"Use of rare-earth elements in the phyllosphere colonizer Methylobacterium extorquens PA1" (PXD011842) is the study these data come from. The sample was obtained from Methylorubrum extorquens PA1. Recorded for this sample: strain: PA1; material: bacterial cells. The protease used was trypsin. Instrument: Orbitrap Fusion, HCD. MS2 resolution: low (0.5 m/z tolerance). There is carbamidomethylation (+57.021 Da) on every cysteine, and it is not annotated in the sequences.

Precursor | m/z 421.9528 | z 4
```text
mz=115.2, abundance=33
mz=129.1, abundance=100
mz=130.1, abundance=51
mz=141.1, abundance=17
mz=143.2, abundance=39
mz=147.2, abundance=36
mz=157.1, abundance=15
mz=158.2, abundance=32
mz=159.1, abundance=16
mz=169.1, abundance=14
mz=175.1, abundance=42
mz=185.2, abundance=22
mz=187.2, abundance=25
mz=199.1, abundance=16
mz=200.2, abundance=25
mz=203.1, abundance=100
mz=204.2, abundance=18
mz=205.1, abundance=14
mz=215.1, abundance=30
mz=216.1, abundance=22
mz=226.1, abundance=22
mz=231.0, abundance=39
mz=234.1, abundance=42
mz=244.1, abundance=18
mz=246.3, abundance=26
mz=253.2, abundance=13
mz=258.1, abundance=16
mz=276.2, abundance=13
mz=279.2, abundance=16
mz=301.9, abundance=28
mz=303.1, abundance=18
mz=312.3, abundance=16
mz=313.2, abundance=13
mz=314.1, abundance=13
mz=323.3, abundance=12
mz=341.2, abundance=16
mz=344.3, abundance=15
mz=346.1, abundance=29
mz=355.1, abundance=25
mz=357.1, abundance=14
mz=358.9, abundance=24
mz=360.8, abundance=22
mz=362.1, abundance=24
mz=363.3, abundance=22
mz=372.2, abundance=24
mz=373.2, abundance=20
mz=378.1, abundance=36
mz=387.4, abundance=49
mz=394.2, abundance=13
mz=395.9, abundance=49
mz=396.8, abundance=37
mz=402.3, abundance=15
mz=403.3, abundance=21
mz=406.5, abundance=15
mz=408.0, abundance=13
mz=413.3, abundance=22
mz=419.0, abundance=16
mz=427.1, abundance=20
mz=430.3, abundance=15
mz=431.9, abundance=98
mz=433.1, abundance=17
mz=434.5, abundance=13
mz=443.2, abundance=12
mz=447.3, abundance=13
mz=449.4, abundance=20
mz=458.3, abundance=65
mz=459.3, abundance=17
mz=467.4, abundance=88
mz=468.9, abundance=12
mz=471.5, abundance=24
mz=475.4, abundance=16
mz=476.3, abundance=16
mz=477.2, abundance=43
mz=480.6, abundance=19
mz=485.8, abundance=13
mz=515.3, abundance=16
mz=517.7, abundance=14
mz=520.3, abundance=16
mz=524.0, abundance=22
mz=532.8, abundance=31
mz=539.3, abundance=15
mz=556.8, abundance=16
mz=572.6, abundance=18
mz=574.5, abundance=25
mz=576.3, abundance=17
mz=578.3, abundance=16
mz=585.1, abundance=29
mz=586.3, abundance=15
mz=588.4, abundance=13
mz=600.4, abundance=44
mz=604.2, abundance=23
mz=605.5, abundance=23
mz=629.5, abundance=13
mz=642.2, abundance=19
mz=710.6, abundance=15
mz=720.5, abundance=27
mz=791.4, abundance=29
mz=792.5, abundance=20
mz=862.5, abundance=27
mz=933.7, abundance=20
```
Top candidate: MVDSSTMAAADKDKSK
ID confidence: almost certain, 99%
Alternatives: none found
PTMs: none; Elemental formula: C67H117N19O27S2; Intensity explained: 28%; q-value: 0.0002; Source protein: Protein RecA (recA, A0A1S1P431); Protein positions: 8-23; Protein's organism: Methylorubrum extorquens; Order taken from the database: M1-V2, A10-K12
Fragment matches: y1 147.2, y2 234.1, y3 362.1, y4 477.2, y7 791.4, y8 862.5, y8^2+ 431.9, y9^2+ 467.4, y10^2+ 532.8, b2 231.0, b3 346.1, b4 433.1, b5 520.3, y1-18 129.1, a2 203.1